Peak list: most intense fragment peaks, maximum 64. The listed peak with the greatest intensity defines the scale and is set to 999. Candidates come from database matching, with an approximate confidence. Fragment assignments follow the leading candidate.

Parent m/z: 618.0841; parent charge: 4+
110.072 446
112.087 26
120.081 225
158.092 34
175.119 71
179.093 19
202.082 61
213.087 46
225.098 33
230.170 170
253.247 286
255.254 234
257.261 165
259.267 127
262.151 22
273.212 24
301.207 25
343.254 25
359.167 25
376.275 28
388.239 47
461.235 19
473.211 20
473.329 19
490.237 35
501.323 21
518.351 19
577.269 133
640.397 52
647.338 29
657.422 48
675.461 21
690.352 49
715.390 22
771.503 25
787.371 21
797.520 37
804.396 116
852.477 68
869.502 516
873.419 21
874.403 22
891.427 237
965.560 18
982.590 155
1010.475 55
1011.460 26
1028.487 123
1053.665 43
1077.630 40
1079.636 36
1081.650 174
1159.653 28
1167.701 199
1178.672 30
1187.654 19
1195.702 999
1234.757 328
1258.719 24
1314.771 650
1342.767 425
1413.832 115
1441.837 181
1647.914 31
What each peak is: y1 = 175.119 | y2 = 262.151 | y4 = 490.237 | y5 = 577.269 | y6 = 690.352 | y7 = 804.396 | y8 = 891.427 | y9 = 1028.487 | b1 = 301.207 | b2 = 388.239 | b3 = 501.323 | b4 = 657.422 | b6 = 869.502 | b7 = 982.590 | b8 = 1081.650 | b9 = 1195.702 | b10 = 1342.767 | b11 = 1441.837 | y1-NH3 = 158.092 | y3-NH3 = 359.167 | y4-NH3 = 473.211 | y7-NH3 = 787.371 | y8-H2O = 873.419 | y8-NH3 = 874.403 | y9-H2O = 1010.475 | y9-NH3 = 1011.460 | b4-NH3 = 640.397 | b6-NH3 = 852.477 | b7-NH3 = 965.560 | b9-NH3 = 1178.672 | b13-H2O = 1647.914 | a1 = 273.212 | a3 = 473.329 | a8 = 1053.665 | a9 = 1167.701 | a10 = 1314.771 | a11 = 1413.832 | internal SN = 202.082 | internal PD = 213.087 | internal HS = 225.098 | imm H = 110.072 | imm R-NH3 = 112.087 | imm F = 120.081 | whole tag = 230.170
Rank 1: [+229.1629]-ASIRPDIVNFVHSNISNNSR
Est. probability: 0.99
Monoisotopic mass: 2468.3087 Da; Backbone bonds with an ion: 17 of 19; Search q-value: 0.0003; Precursor neutral mass: 2468.307 Da; Residues the ladder does not order: P5-D6

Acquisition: Sample from Lathyrus oleraceus subsp. oleraceus. Conditions of this sample: material: seed protein isolate. The protein sample was treated with trypsin for digestion. Acquisition instrument: Q Exactive.